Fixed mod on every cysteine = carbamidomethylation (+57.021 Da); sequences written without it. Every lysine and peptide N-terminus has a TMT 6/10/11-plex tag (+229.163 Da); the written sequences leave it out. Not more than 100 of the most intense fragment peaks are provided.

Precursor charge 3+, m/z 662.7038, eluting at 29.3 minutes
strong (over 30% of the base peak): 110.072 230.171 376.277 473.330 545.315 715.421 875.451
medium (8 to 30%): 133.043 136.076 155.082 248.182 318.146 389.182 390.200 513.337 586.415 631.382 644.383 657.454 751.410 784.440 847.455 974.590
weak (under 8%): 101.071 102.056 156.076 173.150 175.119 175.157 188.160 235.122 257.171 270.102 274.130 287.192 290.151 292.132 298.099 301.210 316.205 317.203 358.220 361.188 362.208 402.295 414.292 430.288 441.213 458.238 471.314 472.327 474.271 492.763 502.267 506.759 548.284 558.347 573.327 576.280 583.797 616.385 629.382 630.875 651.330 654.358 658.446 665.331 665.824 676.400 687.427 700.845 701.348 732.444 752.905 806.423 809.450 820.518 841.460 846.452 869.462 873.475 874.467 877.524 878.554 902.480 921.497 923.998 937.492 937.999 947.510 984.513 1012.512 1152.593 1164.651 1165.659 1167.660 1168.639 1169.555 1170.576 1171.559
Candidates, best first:
1) SIDVACHPGYALPK	very high
PTMs: only the fixed ones; Chemical formula: C84[13C]8H146N20[15N]2O24S; Theoretical neutral mass: 1985.0810 Da; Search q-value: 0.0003; Source protein: Complement factor H (CFH, P08603); Position in protein: 411-424; Organism: Homo sapiens; Stretches of unproven order: P8-G9
Annotation:
473.330 → y2
110.072 → imm H
230.171 → intact tag
545.315 → b3
715.421 → b5
376.277 → y1
875.451 → b6
644.383 → b4
847.455 → a6
389.182 → internal-PGYA
318.146 → internal-PGY
974.590 → y7
586.415 → y3
155.082 → internal-PG
136.076 → imm Y
133.043 → imm C(cam)
657.454 → y4
1012.512 → b7
317.203 → b1
984.513 → a7
583.797 → b9²⁺
430.288 → b2
665.331 → b10²⁺
506.759 → b7²⁺
820.518 → y5
701.348 → b11²⁺+i
270.102 → internal-CH-CO
235.122 → internal-HP
502.267 → internal-PGYAL
402.295 → a2
700.845 → b11²⁺
687.427 → a5
616.385 → a4
292.132 → internal-GYA
298.099 → internal-CH

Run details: Material from Homo sapiens was analysed. Recorded for this sample: run type: fraction series; material: synovial tissue; mixed groups: rheumatoid arthritis pools and osteoarthritis pools; extract: high pH reversed-phase peptide fraction. Protein cleavage by trypsin. Mass spectrometer: Q Exactive. Fragmentation method: HCD.